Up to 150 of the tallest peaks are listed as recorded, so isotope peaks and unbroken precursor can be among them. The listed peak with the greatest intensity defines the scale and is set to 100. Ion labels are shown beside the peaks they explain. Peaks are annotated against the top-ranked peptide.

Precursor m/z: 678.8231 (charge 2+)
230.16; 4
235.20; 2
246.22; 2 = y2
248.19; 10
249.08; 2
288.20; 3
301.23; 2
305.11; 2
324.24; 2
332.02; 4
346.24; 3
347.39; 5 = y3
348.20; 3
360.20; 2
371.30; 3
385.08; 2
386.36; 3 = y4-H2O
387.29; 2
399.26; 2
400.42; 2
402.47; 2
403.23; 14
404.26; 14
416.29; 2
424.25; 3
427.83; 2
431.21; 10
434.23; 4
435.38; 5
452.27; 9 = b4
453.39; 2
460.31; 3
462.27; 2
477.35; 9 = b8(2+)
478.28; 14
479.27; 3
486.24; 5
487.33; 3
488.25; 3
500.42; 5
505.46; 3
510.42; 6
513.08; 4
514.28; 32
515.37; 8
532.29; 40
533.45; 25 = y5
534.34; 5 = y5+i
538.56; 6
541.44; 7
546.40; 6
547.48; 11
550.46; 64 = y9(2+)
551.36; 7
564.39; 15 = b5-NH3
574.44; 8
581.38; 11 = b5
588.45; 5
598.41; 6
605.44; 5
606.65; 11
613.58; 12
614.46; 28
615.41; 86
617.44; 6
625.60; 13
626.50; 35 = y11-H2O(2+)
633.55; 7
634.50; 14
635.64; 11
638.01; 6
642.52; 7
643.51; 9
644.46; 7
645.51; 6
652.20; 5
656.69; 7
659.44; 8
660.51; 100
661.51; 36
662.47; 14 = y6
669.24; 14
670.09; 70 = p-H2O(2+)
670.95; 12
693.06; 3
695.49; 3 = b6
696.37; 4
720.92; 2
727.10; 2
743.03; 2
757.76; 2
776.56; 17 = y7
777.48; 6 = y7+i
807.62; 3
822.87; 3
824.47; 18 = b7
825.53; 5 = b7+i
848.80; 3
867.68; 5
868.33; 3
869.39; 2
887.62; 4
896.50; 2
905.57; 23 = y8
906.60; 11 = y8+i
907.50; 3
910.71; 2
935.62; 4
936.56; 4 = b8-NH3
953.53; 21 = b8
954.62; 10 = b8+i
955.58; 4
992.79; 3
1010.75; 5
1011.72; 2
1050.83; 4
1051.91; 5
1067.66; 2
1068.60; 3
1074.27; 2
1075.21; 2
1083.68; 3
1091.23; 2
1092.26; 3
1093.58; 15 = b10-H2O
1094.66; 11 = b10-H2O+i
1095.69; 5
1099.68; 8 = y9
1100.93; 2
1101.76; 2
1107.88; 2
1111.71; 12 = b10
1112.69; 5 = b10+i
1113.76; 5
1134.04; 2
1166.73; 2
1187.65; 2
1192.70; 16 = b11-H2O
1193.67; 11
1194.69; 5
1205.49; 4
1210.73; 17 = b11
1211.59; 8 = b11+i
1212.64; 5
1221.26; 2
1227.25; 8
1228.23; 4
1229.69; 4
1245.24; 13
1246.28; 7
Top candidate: SGIH(+57.02)ENEEGTVK
Match probability: 0.90
PTMs: carbamidomethylation on H4; Precursor mass error: -0.1 ppm; Intensity explained: 35%; Backbone bonds with an ion: 9 of 11; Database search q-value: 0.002; Source protein: Transcription termination/antitermination protein NusG (nusG, A0AAE2EHJ6); Location: 167-178

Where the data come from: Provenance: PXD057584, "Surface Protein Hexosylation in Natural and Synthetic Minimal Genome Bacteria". The study's record names Mycoplasmoides genitalium G37 and Mycoplasma mycoides subsp. capri str. GM12. Protein cleavage by trypsin. Instrument of acquisition: LTQ Orbitrap Velos Pro. Fragments were measured at unit resolution, so match them within 0.5 m/z.